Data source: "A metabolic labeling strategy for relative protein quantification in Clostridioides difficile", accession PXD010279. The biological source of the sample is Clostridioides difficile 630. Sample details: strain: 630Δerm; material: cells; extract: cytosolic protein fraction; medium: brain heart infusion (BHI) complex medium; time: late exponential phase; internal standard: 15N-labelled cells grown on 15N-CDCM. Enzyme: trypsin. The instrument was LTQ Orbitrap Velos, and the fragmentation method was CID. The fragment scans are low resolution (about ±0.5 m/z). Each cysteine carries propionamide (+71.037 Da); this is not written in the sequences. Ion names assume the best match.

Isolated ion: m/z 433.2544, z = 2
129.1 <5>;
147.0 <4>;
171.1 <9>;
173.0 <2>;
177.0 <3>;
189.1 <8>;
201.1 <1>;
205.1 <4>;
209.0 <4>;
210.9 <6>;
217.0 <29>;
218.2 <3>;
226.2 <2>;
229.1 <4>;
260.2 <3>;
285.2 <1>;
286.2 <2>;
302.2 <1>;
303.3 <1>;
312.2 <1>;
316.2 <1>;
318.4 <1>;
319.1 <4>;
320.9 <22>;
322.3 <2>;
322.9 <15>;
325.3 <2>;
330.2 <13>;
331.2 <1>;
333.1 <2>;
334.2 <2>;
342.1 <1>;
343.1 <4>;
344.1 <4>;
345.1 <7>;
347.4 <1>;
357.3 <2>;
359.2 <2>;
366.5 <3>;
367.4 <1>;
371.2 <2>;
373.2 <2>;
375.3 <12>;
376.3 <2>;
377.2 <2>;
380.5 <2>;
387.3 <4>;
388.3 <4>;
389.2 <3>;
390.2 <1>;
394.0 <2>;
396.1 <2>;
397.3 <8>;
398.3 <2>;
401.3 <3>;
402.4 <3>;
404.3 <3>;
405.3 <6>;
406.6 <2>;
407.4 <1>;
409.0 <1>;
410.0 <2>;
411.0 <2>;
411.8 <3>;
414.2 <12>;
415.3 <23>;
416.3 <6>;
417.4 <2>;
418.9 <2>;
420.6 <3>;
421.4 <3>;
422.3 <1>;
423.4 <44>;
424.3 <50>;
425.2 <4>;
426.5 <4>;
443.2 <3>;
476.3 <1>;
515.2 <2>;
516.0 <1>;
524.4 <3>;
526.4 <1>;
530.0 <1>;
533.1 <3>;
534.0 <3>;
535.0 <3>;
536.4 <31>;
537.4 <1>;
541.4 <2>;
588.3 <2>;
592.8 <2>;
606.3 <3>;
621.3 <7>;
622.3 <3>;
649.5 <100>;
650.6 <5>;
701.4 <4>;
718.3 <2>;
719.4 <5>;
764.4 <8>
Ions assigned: {"147.0": "y1 +K", "260.2": "y2 +L", "423.4": "y3 +Y", "536.4": "y4 +L", "649.5": "y5 +L", "764.4": "y6 +D", "217.0": "b2 +TD", "330.2": "b3 +L", "443.2": "b4 +L", "606.3": "b5 +Y", "719.4": "b6 +L", "129.1": "y1-H2O", "405.3": "y3-H2O", "588.3": "b5-H2O", "701.4": "b6-H2O", "189.1": "a2", "415.3": "a4", "424.3": "p-H2O^2", "537.4": "y4 isotope", "650.6": "y5 isotope"}
Putative peptide: TDLLYLK (99%)
PTMs: none | Calculated monoisotopic mass: 864.4957 Da | Share of listed intensity explained: 57% | Measured neutral mass: 864.494 Da | Order taken from the database: none